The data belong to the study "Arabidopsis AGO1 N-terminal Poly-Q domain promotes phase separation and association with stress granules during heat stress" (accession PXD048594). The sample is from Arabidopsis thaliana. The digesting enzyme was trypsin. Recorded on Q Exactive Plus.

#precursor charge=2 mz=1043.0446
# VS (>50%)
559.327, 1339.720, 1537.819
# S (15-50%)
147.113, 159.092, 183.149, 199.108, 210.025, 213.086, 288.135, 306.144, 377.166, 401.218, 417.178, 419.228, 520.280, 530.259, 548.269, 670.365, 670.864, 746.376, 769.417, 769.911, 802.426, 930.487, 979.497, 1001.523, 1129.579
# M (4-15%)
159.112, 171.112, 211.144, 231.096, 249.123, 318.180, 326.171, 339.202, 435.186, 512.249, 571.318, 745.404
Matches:
1) LGFTEPTPIQAQGWPMALK: 0.99
Calculated monoisotopic mass: 2084.0765 Da
Precursor error: -0.9 ppm
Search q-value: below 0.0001
Matched peaks: 147.113 y1 | 159.092 imm W | 171.112 b2 | 183.149 PI-CO internal | 199.108 PT internal | 211.144 PI internal | 213.086 TE-H2O internal | 231.096 TE internal | 249.123 FT internal | 288.135 GFT-H2O internal | 306.144 GFT internal | 318.180 b3 | 339.202 PIQ internal | 401.218 b4-H2O | 419.228 b4 | 435.186 GFTE internal | 520.280 a5 | 530.259 b5-H2O | 548.269 b5 | 559.327 y5 | 670.365 y12(2+) | 670.864 y12(2+) M+1 | 745.404 y6 | 746.376 b7 | 769.417 y14(2+) | 802.426 y7 | 930.487 y8 | 1001.523 y9 | 1129.579 y10 | 1339.720 y12 | 1537.819 y14